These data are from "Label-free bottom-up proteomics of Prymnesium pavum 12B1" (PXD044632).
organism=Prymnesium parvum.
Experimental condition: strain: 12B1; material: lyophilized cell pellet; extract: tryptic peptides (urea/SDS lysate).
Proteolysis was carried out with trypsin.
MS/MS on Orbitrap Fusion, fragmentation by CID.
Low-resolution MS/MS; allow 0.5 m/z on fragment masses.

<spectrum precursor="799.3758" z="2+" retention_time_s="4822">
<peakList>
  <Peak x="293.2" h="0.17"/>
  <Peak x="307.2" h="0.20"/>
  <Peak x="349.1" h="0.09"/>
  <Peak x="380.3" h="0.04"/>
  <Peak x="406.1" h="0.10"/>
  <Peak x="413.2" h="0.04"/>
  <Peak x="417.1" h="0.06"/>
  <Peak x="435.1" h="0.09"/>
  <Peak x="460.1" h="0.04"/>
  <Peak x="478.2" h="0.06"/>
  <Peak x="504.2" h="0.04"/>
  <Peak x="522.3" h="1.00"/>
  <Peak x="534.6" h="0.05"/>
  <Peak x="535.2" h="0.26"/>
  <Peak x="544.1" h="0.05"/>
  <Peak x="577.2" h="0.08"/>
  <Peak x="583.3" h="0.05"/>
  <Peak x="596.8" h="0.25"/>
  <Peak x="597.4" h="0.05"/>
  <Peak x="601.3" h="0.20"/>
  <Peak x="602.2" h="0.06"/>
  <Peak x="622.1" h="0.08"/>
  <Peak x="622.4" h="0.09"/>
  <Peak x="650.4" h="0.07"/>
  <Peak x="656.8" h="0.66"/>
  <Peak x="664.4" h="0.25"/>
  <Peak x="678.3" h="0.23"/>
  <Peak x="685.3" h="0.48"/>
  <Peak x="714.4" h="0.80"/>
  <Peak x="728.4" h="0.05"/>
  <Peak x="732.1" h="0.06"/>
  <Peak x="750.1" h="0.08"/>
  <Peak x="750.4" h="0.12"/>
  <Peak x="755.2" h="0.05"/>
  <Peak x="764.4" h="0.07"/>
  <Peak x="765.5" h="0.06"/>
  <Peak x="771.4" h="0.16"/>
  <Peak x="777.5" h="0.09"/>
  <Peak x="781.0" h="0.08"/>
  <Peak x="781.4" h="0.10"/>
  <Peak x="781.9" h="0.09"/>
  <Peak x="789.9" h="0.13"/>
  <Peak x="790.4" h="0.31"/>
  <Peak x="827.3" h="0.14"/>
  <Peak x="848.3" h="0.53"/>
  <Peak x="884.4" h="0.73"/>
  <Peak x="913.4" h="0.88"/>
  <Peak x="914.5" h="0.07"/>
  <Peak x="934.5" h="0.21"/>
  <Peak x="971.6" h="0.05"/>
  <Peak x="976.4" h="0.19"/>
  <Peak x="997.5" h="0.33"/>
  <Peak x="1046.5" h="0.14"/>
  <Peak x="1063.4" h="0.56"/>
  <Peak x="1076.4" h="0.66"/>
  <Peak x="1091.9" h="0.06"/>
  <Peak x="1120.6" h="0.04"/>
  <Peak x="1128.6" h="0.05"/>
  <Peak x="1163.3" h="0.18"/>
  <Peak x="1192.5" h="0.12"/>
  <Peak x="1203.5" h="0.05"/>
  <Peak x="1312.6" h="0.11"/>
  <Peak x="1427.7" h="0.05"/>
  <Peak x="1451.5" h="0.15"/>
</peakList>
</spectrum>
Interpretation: AVDPSMLGYSVESSR
Estimated probability: 99%
PTMs: none; Chemical formula: C67H108N18O25S; Calculated monoisotopic mass: 1596.7454 Da; Precursor error: -5.2 ppm; Explained intensity: 35%; Backbone bonds with an ion: 10 of 14; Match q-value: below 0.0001; Source protein: GYF domain-containing protein (AB1Y20_016682, A0AB34IDI7); Measured neutral mass: 1596.737 Da
Peak assignments: 349.1 y3 | 478.2 y4 | 577.2 y5 | 583.3 b6-H2O | 601.3 b6 | 602.2 b6 13C | 656.8 y12^2 | 664.4 y6 | 714.4 b7 or y13^2 | 771.4 b8 | 790.4 p-H2O^2 | 827.3 y7 | 884.4 y8 | 934.5 b9 | 997.5 y9 | 1120.6 b11 | 1128.6 y10 | 1312.6 y12 | 1427.7 y13